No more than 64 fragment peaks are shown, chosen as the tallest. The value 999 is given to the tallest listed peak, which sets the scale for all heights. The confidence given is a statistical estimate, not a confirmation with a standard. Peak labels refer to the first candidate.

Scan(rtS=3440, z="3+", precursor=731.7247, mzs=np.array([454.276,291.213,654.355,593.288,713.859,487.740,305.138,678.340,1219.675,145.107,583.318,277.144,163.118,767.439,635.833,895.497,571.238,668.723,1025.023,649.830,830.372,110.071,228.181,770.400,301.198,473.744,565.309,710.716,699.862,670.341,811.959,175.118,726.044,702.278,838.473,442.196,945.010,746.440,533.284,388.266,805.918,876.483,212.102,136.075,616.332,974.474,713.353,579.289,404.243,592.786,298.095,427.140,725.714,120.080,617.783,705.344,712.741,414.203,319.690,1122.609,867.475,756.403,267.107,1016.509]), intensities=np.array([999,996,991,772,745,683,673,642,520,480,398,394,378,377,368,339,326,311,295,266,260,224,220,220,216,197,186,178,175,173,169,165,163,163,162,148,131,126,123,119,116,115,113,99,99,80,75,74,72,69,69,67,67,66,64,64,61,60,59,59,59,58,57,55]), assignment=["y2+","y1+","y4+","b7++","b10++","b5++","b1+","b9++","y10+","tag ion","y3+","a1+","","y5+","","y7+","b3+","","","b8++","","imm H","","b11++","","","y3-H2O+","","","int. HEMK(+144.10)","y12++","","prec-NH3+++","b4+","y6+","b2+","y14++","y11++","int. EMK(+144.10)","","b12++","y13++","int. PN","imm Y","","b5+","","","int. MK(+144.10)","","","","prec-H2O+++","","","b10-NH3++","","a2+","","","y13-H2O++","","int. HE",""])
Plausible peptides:
#1 (+144.10)-C(+57.02)HEMK(+144.10)PNLGAIAEYK(+144.10) (confidence 99%)
Mods: an iTRAQ 4-plex tag on the N-terminus, carbamidomethylation on C1, an iTRAQ 4-plex tag on K5 and an iTRAQ 4-plex tag on K15
Chemical formula: C88[13C]9H157N24[15N]3O26S2
Mass error: +3.4 ppm
Bond coverage: 13 of 14
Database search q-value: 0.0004
Source protein: Structural maintenance of chromosomes protein 4 (SMC4, Q9NTJ3)
Residues: 1083-1097
Species: Homo sapiens
Stretches of unproven order: P6-N7

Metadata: Organism(s): Homo sapiens. The sample: strain: HCT116; material: cells; health: colorectal cancer; itraq mix: metastatic clone (116, 117) vs non-metastatic parent clone (114, 115). Peptides were produced with trypsin as the protease. Instrument = LTQ Orbitrap Velos.